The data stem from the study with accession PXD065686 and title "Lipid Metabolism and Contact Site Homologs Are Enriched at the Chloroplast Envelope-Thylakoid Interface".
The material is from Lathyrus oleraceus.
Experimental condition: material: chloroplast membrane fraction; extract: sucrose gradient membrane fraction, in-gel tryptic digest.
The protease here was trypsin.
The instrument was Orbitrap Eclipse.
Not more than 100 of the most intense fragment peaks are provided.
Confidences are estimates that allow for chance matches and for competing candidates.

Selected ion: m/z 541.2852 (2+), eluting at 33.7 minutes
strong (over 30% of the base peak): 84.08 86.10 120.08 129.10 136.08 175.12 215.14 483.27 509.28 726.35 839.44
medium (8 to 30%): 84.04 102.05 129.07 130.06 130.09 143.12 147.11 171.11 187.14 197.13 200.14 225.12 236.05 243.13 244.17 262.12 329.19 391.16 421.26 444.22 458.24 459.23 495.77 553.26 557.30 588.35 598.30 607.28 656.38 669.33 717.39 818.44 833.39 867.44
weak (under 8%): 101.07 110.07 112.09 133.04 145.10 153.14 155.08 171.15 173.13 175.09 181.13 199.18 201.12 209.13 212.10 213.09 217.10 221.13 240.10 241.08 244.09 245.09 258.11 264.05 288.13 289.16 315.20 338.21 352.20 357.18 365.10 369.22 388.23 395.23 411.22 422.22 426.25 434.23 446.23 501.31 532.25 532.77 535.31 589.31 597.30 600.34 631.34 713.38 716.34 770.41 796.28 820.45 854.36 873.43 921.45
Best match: ELIGADGGPPR
ID confidence: 99%
Monoisotopic mass: 1080.5564 Da
Intensity explained: 38%
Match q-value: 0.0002
Observed mass: 1080.556 Da
Peak labels: 726.35 [y8+] | 86.10 [Imm-L/I] | 215.14 [a2+] | 483.27 [y5+] | 839.44 [y9+] | 175.12 [y1+] | 598.30 [y6+] | 243.13 [b2+] | 84.04 [Imm-E-H2O] | 669.33 [y7+] | 102.05 [a1+] | 225.12 [b2-H2O+] | 244.09 [int(GAD)] | 395.23 [b4-H2O+] | 352.20 [y3-NH3+] | 338.21 [b3-H2O+] | 411.22 [y9-H2O++] | 369.22 [y3+] | 112.09 [Imm-R-NH3] | 212.10 [int(GGP)] | 426.25 [y4+]